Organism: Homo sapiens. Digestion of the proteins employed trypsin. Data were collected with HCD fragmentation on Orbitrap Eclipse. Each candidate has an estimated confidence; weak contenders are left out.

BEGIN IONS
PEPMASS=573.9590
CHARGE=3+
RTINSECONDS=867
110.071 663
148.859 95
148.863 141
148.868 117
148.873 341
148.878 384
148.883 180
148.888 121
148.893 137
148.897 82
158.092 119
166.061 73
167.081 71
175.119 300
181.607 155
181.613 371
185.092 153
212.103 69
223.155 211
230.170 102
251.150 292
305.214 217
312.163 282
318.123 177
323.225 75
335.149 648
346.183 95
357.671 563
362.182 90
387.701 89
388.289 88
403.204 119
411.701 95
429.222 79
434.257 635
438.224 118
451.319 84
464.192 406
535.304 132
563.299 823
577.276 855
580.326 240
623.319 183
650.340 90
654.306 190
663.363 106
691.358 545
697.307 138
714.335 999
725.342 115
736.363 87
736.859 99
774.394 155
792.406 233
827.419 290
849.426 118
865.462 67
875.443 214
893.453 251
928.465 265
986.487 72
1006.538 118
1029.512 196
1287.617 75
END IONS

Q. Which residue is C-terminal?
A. Arginine, symbol R.

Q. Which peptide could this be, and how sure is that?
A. (+304.21)-EEQTTLHLEC(+57.02)R [0.99]

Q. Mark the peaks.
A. y_5+ (714.335) | y_4+ (577.276) | b_2+ (563.299) | H immonium (110.071) | y_2+ (335.149) | b_1+ (434.257) | y_5++ (357.671) | b_3+ (691.358) | y_3+ (464.192) | y_1+ (175.119) | int(LH) (251.150) | y_6+ (827.419) | y_7+ (928.465) | b_5+ (893.453) | b_4+ (792.406) | intact tag (305.214) | b_5-H2O+ (875.443) | int(LH-CO) (223.155) | y_8+ (1029.512) | y_2-NH3+ (318.123) | b_4-H2O+ (774.394) | y_5-NH3+ (697.307) | a_2+ (535.304) | y_1-NH3+ (158.092) | b_6+ (1006.538) | a_3+ (663.363) | a_5+ (865.462)

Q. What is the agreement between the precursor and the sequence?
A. The m/z calculates to 573.9600, so the error is -1.8 ppm.

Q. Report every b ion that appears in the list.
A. b1, b2, b3, b4, b5 and b6.

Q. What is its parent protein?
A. Ectopic P granules protein 5 homolog (EPG5, Q9HCE0), residues 1577 to 1587.